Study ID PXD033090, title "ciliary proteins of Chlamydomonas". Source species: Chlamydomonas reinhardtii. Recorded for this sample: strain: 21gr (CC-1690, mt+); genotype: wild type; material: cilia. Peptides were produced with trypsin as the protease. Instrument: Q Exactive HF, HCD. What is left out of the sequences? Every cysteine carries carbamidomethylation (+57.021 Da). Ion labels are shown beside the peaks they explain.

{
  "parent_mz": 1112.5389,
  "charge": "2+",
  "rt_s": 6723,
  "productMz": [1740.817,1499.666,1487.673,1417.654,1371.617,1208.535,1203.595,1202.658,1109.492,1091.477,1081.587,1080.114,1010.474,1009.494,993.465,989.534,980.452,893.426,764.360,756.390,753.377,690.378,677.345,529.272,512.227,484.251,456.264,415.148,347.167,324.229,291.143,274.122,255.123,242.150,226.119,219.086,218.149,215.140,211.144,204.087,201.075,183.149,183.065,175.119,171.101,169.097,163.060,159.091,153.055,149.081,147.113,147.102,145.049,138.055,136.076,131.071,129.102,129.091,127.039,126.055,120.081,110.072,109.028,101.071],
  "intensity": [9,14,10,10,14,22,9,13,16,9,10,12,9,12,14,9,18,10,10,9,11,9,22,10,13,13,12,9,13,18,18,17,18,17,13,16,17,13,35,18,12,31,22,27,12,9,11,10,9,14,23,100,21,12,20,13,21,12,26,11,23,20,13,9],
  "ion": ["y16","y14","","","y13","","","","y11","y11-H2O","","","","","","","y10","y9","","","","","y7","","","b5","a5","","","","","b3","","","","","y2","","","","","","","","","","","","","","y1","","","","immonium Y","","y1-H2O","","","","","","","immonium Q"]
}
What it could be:
1. MAAPILQQYVESTDGSSVEAK, probability 0.90
Theoretical neutral mass: 2223.0729 Da; Intensity explained: 24%; Backbone bonds with an ion: 10 of 20; Protein match: Uncharacterized protein (CHLRE_06g278221v5, A0A2K3DP79); Protein positions: 703-723; Stretches of unproven order: M1-A3, P4-I5, L6-Q7, Y9-V10, T13-D14, G15-E19